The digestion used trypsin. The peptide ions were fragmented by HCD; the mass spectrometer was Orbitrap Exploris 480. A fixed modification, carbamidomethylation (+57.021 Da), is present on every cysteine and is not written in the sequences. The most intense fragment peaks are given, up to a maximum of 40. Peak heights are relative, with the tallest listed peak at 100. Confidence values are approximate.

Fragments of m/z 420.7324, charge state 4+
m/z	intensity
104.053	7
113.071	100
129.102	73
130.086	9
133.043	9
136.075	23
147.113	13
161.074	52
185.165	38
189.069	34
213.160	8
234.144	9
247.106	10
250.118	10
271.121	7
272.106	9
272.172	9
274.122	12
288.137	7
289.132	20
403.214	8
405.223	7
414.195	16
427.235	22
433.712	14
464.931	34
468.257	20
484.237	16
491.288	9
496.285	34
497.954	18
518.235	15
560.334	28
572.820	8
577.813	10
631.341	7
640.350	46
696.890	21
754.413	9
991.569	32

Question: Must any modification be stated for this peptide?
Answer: No.

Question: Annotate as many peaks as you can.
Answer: imm(M) = 104.053, y1-18 = 129.102, y1-17 = 130.086, imm(C(cam)) = 133.043, y1 = 147.113, a2 = 161.074, internal VL-28 = 185.165, b2 = 189.069, internal VL = 213.160, y2 = 234.144, internal LC = 274.122, b3 = 288.137, internal CK = 289.132, y11^3 = 427.235, y12^3 = 464.931, y4 = 468.257, y9^2 = 496.285, y13^3 = 497.954, y10^2 = 560.334, y11-18^2 = 631.341, y11^2 = 640.350, y12^2 = 696.890, y9 = 991.569

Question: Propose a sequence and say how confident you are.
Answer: GMVLCKPGQIKPHSK
Reliability: 0.99

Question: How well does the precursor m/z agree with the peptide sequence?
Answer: A theoretical m/z of 420.7326 puts the error at -0.4 ppm.